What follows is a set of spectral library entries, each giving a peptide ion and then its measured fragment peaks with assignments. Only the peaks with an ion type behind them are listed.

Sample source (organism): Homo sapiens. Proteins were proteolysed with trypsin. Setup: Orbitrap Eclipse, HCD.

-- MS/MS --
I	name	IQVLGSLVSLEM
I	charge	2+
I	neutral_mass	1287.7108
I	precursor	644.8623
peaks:
[102.054,25] E immonium
[104.053,15] M immonium
[150.058,45] y1
[242.149,80] b2
[261.090,100] y2-H2O
[279.100,46] y2
[330.166,24] int(SLE)
[341.218,78] b3
[454.298,28] b4
[479.217,35] y4
[580.340,18] b6-H2O
[598.352,22] b6
[711.442,17] b7
[810.506,58] b8
Estimated probability: 99%

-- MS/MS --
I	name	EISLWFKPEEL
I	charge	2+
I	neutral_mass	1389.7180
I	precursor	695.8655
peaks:
[102.055,5] a1
[120.081,24] F immonium
[132.102,14] y1
[159.091,48] W immonium
[173.128,21] int(IS-CO)
[199.108,13] int(PE-CO)
[201.123,9] int(IS)
[215.139,100] a2
[225.123,19] b2-H2O
[226.155,6] int(KP)
[227.102,29] int(PE)
[243.134,52] b2
[261.144,7] y2
[276.171,17] int(FK)
[300.170,6] int(LW)
[306.161,13] int(WF-CO)
[312.156,32] b3-H2O
[330.166,16] b3
[334.154,10] int(WF)
[356.145,19] int(PEE)
[387.203,16] int(SLW)
[425.240,24] b4-H2O
[443.251,11] b4
[462.252,5] int(WFK)
[469.225,5] y4-H2O
[484.241,8] int(KPEE)
[487.241,62] y4
[534.271,8] int(SLWF)
[574.800,5] y9^2
[597.320,5] y5-H2O
[601.333,6] a5
[611.319,24] b5-H2O
[615.335,45] y5
[629.330,13] b5
[630.322,20] b10^2
[686.859,11] prec-H2O^2
[687.361,11] prec-H2O^2 isotope
[758.386,9] b6-H2O
[762.405,59] y6
[776.398,10] b6
[904.495,6] b7
[930.478,5] y7-H2O
[948.481,57] y7
[1061.557,8] y8
[1148.597,32] y9
[1241.625,5] b10-H2O
Estimated probability: 99%

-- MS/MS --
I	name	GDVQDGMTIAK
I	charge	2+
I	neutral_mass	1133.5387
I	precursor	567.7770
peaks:
[84.044,26] Q-NH3 immonium
[84.080,29] K-NH3 immonium
[86.096,42] L/I immonium
[101.070,19] Q immonium
[129.102,31] y1-H2O
[130.086,15] y1-NH3
[147.112,32] y1
[173.055,9] b2
[187.144,9] int(TI-CO)
[201.124,9] y2-NH3
[215.138,8] int(TI)
[218.149,39] y2
[228.134,12] int(VQ)
[244.092,9] int(QD)
[272.123,20] b3
[331.233,10] y3
[400.183,15] b4
[423.211,10] y8-H2O^2
[432.217,13] y8^2
[432.283,17] y4
[473.231,100] y9-NH3^2
[481.752,27] y9^2
[515.207,16] b5
[620.344,31] y6
[703.274,9] b7
[735.371,72] y7
[846.403,24] y8-NH3
[863.427,41] y8
[945.456,18] y9-NH3
Estimated probability: 99%